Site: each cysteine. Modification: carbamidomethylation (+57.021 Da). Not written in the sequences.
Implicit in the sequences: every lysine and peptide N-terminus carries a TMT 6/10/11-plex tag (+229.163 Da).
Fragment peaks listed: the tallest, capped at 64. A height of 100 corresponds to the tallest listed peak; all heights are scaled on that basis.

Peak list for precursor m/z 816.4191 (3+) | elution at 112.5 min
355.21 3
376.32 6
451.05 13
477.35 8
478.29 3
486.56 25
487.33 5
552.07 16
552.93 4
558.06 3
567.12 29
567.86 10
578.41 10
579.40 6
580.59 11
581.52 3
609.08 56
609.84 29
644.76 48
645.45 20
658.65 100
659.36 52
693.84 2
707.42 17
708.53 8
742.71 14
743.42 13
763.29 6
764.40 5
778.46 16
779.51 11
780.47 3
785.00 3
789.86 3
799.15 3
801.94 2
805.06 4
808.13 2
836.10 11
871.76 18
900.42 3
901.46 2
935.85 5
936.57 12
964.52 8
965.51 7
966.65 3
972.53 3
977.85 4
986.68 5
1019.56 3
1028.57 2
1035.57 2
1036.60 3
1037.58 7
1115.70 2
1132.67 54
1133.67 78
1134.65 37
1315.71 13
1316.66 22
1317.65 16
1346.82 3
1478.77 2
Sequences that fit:
  EEFQHAMGGVPAWAETTK - 99%
Modifications: only the fixed ones; Formula: C104[13C]8H169N25[15N]2O32S; Monoisotopic mass: 2446.2357 Da; Matched intensity: 53%; Bond coverage: 14 of 17; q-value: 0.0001; Species: Homo sapiens; Residues whose order the peaks leave open: E1-Q4
Peak identities:
y1 376.32
y2 477.35
y3 578.41
y4 707.42
y5 778.46
y6 964.52
y7 1035.57
y8 1132.67
y8^2 567.12
y10^2 644.76
b4 763.29
b5 900.42
b5^2 451.05
b6^2 486.56
b7^2 552.07
b8^2 580.59
b9^2 609.08
b10 1315.71
b10^2 658.65
b12^2 742.71
y8-17 1115.70
y2 isotope 478.29
y4 isotope 708.53
y5 isotope 779.51

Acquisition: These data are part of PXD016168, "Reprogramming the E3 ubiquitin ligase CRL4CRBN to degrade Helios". Taxonomy: Homo sapiens. Sample details: run type: fraction series; strain: Jurkat; material: cells; health: T-cell acute lymphoblastic leukemia cell line; time: 4 hours; tmt channels: vehicle (DMSO) x3, ALV1 1 µM, ALV2 1 µM; fraction: 8. Protease for the digest: trypsin. Run on Orbitrap Fusion Lumos, fragmented with CID. Fragment tolerance: 0.5 m/z.